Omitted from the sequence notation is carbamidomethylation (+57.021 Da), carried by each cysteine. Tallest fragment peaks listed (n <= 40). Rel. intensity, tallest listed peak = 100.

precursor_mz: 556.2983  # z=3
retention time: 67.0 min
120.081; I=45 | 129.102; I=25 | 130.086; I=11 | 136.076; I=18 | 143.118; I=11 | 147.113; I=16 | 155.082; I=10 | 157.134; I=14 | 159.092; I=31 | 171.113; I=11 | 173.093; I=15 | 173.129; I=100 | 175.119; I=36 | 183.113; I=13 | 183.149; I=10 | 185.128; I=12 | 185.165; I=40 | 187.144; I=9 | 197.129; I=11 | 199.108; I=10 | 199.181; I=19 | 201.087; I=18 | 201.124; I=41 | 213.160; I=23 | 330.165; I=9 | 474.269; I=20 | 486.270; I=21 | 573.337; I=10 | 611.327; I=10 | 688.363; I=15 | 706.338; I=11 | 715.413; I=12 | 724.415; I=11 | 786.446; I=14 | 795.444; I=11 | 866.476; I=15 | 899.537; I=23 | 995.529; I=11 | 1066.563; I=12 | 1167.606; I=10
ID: SLEAVTAEAALHGLER (prob. 0.99)
Mods: none
Theoretical neutral mass: 1665.8686 Da
Error: +2.7 ppm
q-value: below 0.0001
Taxon: Myxococcus xanthus
Precursor neutral mass: 1665.873 Da
Explained peaks:
- 173.13: a2
- 175.12: y1
- 183.11: b2-H2O
- 201.12: b2
- 330.17: b3
- 474.27: y4
- 611.33: y5
- 724.42: y6
- 795.44: y7
- 866.48: y8
- 995.53: y9
- 1066.56: y10
- 1167.61: y11

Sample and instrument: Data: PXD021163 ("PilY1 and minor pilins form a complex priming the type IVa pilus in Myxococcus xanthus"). Organism of origin: Myxococcus xanthus DK 1622. Digest: trypsin. Source instrument: Q Exactive.